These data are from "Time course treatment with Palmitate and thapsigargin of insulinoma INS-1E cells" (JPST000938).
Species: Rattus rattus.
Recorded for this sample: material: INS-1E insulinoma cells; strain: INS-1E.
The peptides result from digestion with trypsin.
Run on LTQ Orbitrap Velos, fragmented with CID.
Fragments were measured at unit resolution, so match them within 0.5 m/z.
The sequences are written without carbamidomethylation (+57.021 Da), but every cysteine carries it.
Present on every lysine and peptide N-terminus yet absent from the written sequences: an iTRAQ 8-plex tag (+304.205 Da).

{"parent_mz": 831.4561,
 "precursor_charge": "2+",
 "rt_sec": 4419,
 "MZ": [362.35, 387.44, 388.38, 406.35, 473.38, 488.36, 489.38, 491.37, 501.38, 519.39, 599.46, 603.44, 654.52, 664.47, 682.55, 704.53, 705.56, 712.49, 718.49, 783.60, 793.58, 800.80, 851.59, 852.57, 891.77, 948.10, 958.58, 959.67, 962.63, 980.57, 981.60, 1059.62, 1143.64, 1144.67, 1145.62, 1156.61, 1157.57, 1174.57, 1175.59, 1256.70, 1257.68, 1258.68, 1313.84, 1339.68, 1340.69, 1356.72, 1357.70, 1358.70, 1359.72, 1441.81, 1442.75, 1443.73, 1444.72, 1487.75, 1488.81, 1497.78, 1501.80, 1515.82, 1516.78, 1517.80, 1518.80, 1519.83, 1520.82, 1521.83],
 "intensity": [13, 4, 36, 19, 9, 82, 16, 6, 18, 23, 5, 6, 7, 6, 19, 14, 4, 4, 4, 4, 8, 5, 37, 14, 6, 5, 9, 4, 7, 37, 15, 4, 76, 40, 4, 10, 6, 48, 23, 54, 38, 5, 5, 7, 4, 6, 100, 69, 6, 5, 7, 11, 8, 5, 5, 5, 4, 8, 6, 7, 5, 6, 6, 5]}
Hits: {"TIYEFTDTVIR": "firm, 99%"}
Modifications: only the fixed ones; Theoretical neutral mass: 1660.8979 Da; Precursor mass error: -0.1 ppm; Intensity explained: 65%; Bonds covered: 9 of 10; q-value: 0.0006; Precursor neutral mass: 1660.898 Da
Fragment ions:
387.44 → y3
488.36 → y4
603.44 → y5
704.53 → y6
851.59 → y7
980.57 → y8
1143.64 → y9
1256.70 → y10
406.35 → b1
519.39 → b2
682.55 → b3
958.58 → b5
1059.62 → b6
1174.57 → b7
1487.75 → b10
962.63 → y8-18
501.38 → b2-18
664.47 → b3-18
793.58 → b4-18
1156.61 → b7-18
1356.72 → b9-18
491.37 → a2
654.52 → a3
783.60 → a4
489.38 → y4 M+1
705.56 → y6 M+1
852.57 → y7 M+1
959.67 → b5 M+1
981.60 → y8 M+1
1144.67 → y9 M+1
1157.57 → b7-18 M+1
1175.59 → b7 M+1
1257.68 → y10 M+1
1488.81 → b10 M+1